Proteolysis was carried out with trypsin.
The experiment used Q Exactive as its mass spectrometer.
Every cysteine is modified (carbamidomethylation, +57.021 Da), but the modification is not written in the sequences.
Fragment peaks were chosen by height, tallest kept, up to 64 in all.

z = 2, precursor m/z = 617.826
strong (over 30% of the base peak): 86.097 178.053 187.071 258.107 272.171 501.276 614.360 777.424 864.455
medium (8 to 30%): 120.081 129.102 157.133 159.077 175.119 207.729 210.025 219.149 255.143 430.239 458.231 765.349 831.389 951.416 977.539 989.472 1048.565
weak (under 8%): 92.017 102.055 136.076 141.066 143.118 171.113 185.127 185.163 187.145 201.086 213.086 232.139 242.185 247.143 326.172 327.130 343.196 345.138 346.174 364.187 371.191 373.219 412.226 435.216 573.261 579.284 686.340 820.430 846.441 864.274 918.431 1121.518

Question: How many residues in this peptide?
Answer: 12 residues in total.

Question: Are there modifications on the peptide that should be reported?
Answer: None.

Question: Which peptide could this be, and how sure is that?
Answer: GEALSYLAGTPR (prob. 99%)

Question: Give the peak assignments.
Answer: 175.119 y1; 272.171 y2; 373.219 y3; 430.239 y4; 501.276 y5; 614.360 y6; 777.424 y7; 864.455 y8; 977.539 y9; 187.071 b2; 258.107 b3; 371.191 b4; 255.143 y2-NH3; 412.226 y4-H2O; 846.441 y8-H2O; 159.077 a2; 343.196 a4; 157.133 internal-AL-CO; 185.127 internal-AL; 201.086 internal-EA; 346.174 internal-LSY-H2O; 364.187 internal-LSY; 86.097 imm L/I; 102.055 imm E; 136.076 imm Y
Another precursor seems to contribute: IGLGEGEAFEGR (2+, m/z 617.81): 171.113 b2; 232.139 y2; 579.284 y5; 765.349 y7; 951.416 y9; 1121.518 y11